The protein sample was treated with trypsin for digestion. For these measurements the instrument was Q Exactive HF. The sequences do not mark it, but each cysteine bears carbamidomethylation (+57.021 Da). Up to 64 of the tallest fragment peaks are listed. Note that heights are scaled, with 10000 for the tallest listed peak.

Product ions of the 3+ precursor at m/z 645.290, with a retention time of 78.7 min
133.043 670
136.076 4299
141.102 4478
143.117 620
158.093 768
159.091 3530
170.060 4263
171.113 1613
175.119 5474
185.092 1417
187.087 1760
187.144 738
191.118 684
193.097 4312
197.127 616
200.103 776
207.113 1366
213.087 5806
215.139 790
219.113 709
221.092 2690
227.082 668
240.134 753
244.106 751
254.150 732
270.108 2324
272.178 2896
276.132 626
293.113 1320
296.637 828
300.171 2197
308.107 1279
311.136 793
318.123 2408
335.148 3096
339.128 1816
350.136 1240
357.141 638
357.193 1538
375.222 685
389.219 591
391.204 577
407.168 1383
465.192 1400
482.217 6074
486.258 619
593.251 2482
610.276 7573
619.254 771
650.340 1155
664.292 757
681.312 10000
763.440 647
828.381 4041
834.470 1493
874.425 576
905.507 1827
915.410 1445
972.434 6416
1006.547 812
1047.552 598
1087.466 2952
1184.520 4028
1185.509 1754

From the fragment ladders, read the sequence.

The precursor m/z of 645.290 at charge 3+ translates to a neutral mass of 1932.848 Da.

y-ion ladder, read starting at the C-terminus, from H2O plus a proton (19.018):
y1 175.119: +156.101 = R
y2 335.148: +160.029 = C(+57.02)
y3 482.217: +147.069 = F
y4 610.276: +128.059 = Q
y5 681.312: +71.036 = A
y6 828.381: +147.069 = F
y7 915.410: +87.029 = S
y8 972.434: +57.024 = G
y9 1087.466: +115.032 = D
y10 1184.520: +97.054 = P
From the last y ion to the whole peptide (MH+): 749.34 = an unresolved gap

b series | from N-terminus | start H+ (1.007):
b2 300.171: +299.164 = a gap, perhaps L/I + W
b3 357.193: +57.022 = G

Given the precursor mass, the b ion at 357.193 and the y ion at 1184.520 break bonds that are 393.15 apart: an unresolved gap

The steps fix [gap 299.164]G[gap 393.15]PDGSFAQFCR, where a mass stands for residues that they leave open.

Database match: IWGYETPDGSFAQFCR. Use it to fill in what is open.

The gap of 299.164 is IW, calculated 299.163.
The gap of 393.15 is YET, calculated 393.154.
Calculated mass 1932.846 Da; observed 1932.848 Da.

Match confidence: 0.99
What each peak is: 133.043: Imm-C(cam), 136.076: Imm-Y, 158.093: y1-NH3, 159.091: Imm-W, 175.119: y1, 185.092: int(PD-CO), 191.118: int(FA-CO), 193.097: int(GY-CO), 200.103: int(AQ), 213.087: int(PD), 219.113: int(FA), 221.092: int(GY), 244.106: int(WG), 270.108: int(PDG), 272.178: a2, 276.132: int(QF), 293.113: int(YE), 300.171: b2, 308.107: int(FC), 318.123: y2-NH3, 335.148: y2, 350.136: int(GYE), 357.141: int(PDGS), 357.193: b3, 407.168: int(WGY), 465.192: y3-NH3, 482.217: y3, 593.251: y4-NH3, 610.276: y4, 664.292: y5-NH3, 681.312: y5, 828.381: y6, 915.410: y7, 972.434: y8, 1087.466: y9, 1184.520: y10